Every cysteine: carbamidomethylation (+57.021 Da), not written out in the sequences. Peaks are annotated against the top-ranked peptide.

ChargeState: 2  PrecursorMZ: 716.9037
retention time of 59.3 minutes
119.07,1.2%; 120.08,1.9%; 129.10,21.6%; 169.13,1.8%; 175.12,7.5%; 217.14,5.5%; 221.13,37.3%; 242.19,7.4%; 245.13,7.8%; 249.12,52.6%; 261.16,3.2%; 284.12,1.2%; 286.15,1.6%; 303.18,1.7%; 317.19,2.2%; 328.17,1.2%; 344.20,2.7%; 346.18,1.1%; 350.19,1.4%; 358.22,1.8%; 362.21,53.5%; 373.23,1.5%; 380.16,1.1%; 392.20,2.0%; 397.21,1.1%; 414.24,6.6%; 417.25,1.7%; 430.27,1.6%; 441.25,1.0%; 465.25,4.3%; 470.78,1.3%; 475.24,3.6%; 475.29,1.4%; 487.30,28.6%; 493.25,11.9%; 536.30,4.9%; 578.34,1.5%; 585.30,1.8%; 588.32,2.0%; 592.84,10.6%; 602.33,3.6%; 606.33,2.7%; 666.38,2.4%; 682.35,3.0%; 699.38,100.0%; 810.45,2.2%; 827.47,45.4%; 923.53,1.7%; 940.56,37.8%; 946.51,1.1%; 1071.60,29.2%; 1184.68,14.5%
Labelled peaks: 175.12 -> y1, 303.18 -> y2, 487.30 -> y4, 602.33 -> y5, 699.38 -> y6, 350.19 -> y6^2+, 827.47 -> y7, 414.24 -> y7^2+, 940.56 -> y8, 470.78 -> y8^2+, 1071.60 -> y9, 536.30 -> y9^2+, 1184.68 -> y10, 592.84 -> y10^2+, 666.38 -> y11^2+, 249.12 -> b2, 362.21 -> b3, 493.25 -> b4, 606.33 -> b5, 946.51 -> b8, 286.15 -> y2-NH3, 585.30 -> y5-NH3, 682.35 -> y6-NH3, 810.45 -> y7-NH3, 923.53 -> y8-NH3, 344.20 -> b3-H2O, 475.24 -> b4-H2O, 588.32 -> b5-H2O, 221.13 -> a2, 465.25 -> a4, 578.34 -> a5, 217.14 -> int. LM-CO, 242.19 -> int. LK, 245.13 -> int. LM, 261.16 -> int. FL, 284.12 -> int. PDA, 358.22 -> int. LML, 373.23 -> int. MLK, 392.20 -> int. FLM, 397.21 -> int. PDAI, 120.08 -> F immonium
What it could be: {"TFLMLKPDAIQR": 0.99}
Modified residues: none; Chemical formula: C65H109N17O17S; Calculated mass: 1431.7908 Da; Matched intensity: 93%; Backbone bonds with an ion: 10 of 11; Residues whose order the peaks leave open: A9-I10

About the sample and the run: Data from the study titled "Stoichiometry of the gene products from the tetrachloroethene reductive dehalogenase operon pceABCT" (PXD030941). In terms of species, the sample is from Dehalobacter restrictus. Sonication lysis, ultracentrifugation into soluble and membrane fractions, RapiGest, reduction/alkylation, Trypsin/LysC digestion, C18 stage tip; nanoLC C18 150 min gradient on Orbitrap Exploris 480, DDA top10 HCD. The digesting enzyme was trypsin. Spectra were acquired by HCD fragmentation; the instrument was Orbitrap Exploris 480.